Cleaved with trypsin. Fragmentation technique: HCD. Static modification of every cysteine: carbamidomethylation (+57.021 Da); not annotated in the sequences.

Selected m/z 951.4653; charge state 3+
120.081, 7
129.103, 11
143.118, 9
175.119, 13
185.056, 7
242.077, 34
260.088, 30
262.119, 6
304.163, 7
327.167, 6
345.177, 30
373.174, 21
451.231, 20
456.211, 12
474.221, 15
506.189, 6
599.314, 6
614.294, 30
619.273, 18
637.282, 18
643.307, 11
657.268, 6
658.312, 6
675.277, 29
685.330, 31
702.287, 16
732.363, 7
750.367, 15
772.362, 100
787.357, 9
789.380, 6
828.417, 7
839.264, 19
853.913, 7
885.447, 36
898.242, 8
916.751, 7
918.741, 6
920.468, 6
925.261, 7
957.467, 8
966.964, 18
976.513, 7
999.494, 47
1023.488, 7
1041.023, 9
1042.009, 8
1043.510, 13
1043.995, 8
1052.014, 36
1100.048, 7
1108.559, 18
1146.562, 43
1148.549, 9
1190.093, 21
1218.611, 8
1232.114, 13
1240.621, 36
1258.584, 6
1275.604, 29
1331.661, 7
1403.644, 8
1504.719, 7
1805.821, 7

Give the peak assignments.
175.12 y1; 304.16 y2; 451.23 y3; 614.29 y4; 685.33 y5; 772.36 y6; 885.45 y7; 999.49 y8; 1146.56 y9; 1275.60 y10; 1403.64 y11; 1504.72 y12; 966.96 y16++; 1023.49 y17++; 1052.01 y18++; 1108.56 y19++; 1190.09 y20++; 1240.62 y21++; 260.09 b3; 373.17 b4; 474.22 b5; 637.28 b6; 750.37 b7; 920.47 b9; 853.91 b16++; 1041.02 b19++; 1258.58 y10-NH3; 1043.51 y18-NH3++; 1100.05 y19-NH3++; 1232.11 y21-NH3++; 185.06 b2-H2O; 242.08 b3-H2O; 456.21 b5-H2O; 619.27 b6-H2O; 732.36 b7-H2O; 1331.66 b13-NH3; 345.18 a4; 262.12 internal-FN; 120.08 immonium F

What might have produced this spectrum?
1) DSGITYLGIKANDTQEFNLSAYFER	secure

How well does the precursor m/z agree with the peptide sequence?
The theoretical m/z is 951.4628, which gives an error of +2.7 ppm.